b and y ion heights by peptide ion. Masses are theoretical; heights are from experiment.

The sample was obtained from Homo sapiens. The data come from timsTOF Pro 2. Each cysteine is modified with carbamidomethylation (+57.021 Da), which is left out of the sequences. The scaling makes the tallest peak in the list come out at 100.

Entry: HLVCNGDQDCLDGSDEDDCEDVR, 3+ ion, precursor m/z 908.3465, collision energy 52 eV
(251.150, 62.2) b2;
(274.187, 30.5) y2;
(341.160, 70.1) b6++;
(350.219, 35.4) b3;
(389.214, 6.1) y3;
(397.161, 47.6) y6++;
(462.703, 51.8) b8++;
(510.249, 50.6) b4;
(518.257, 42.7) y4;
(620.225, 40.8) y10++;
(624.292, 37.8) b5;
(656.774, 74.4) b11++;
(678.288, 31.1) y5;
(681.314, 40.8) b6;
(706.249, 53.7) y12++;
(786.314, 22.6) b14++;
(793.315, 48.2) y6;
(796.341, 58.5) b7;
(842.807, 51.8) y14++;
(900.320, 51.2) y15++;
(908.341, 100.0) y7;
(908.349, 70.8) b16++;
(924.399, 28.1) b8;
(964.349, 51.8) y16++;
(1023.376, 39.0) b18++;
(1037.384, 51.8) y8;
(1039.426, 26.8) b9;
(1050.374, 27.4) y18++;
(1152.411, 56.1) y9;
(1199.457, 41.5) b10;
(1239.443, 45.1) y10;
(1296.464, 57.3) y11;
(1312.541, 14.0) b11;
(1411.491, 30.5) y12;
(1427.568, 5.5) b12;
(1484.589, 37.8) b13;
(1524.575, 31.1) y13;
(1684.606, 21.9) y14;
(1686.648, 14.0) b15;
(1799.633, 19.5) y15

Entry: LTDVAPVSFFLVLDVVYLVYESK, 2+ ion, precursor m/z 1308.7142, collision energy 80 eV
(330.166, 100.0) b3;
(429.234, 20.8) b4;
(526.251, 93.4) y4;
(696.393, 41.5) b7;
(901.467, 20.8) y7;
(1000.535, 39.6) y8;
(1214.630, 18.9) y10;
(1426.783, 28.3) y12;
(1539.867, 34.0) y13

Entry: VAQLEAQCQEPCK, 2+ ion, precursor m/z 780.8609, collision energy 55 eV
(299.171, 36.0) b3;
(307.143, 27.5) y2;
(404.196, 100.0) y3;
(533.239, 65.3) y4;
(612.335, 23.9) b6;
(661.297, 34.2) y5;
(821.328, 80.2) y6;
(900.424, 20.3) b8;
(949.387, 14.0) y7;
(1020.424, 70.7) y8;
(1149.466, 40.6) y9;
(1262.550, 24.3) y10;
(1390.609, 20.3) y11;
(1461.646, 15.8) y12

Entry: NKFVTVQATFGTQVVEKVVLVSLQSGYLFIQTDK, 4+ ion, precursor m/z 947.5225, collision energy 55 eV
(1144.654, 100.0) b21++;
(1188.170, 66.3) b22++;
(1294.679, 61.8) b12;
(1299.658, 66.3) y11;
(1308.742, 62.9) b24++

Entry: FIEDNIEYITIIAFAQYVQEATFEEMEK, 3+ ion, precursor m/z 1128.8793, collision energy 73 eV
(913.397, 56.6) y7;
(1238.594, 100.0) b10;
(1241.535, 63.1) y10;
(1340.604, 80.3) y11

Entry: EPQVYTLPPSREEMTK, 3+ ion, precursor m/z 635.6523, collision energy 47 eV
(248.160, 70.1) y2;
(379.201, 34.0) y3;
(454.230, 34.0) b4;
(489.240, 52.1) y8++;
(508.244, 27.1) y4;
(537.766, 61.8) y9++;
(637.286, 53.5) y5;
(718.341, 54.2) b6;
(793.387, 64.6) y6;
(831.425, 36.8) b7;
(880.419, 50.0) y7;
(977.472, 78.5) y8;
(1074.525, 100.0) y9;
(1187.609, 41.0) y10;
(1288.657, 38.9) y11;
(1451.720, 6.9) y12

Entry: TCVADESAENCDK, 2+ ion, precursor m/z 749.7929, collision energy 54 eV
(262.086, 68.0) b2;
(262.140, 23.9) y2;
(361.154, 12.5) b3;
(422.170, 100.0) y3;
(432.191, 8.8) b4;
(536.213, 83.6) y4;
(547.218, 6.5) b5;
(665.256, 57.6) y5;
(676.261, 1.5) b6;
(736.293, 53.8) y6;
(763.293, 2.4) b7;
(823.325, 68.8) y7;
(834.330, 2.1) b8;
(952.368, 33.7) y8;
(963.372, 2.0) b9;
(1067.395, 51.9) y9;
(1077.415, 2.4) b10;
(1138.432, 81.7) y10;
(1237.446, 2.3) b11;
(1237.500, 27.9) y11;
(1397.531, 3.4) y12

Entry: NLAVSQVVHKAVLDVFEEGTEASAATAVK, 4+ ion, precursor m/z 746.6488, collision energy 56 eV
(418.266, 32.2) y4;
(489.303, 66.7) y5;
(503.264, 5.1) y11++;
(560.340, 70.6) y6;
(613.330, 11.3) b6;
(647.372, 81.3) y7;
(680.409, 51.4) b13++;
(712.399, 29.4) b7;
(718.409, 100.0) y8;
(811.467, 22.6) b8;
(847.452, 28.8) y9;
(925.512, 57.1) b17++;
(948.500, 34.5) y10;
(948.526, 18.6) b9;
(1005.521, 33.3) y11;
(1018.531, 31.6) y20++;
(1076.621, 29.4) b10;
(1133.589, 14.7) b21++;
(1136.595, 14.7) y22++;
(1246.727, 29.9) b12

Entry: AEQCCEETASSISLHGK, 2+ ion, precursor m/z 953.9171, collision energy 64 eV
(341.193, 100.0) y3;
(454.277, 20.3) y4;
(541.309, 55.2) y5;
(828.457, 44.1) y8;
(1000.542, 19.6) y10;
(1129.585, 60.2) y11;
(1258.627, 7.7) y12;
(1418.658, 35.0) y13;
(1578.689, 7.0) y14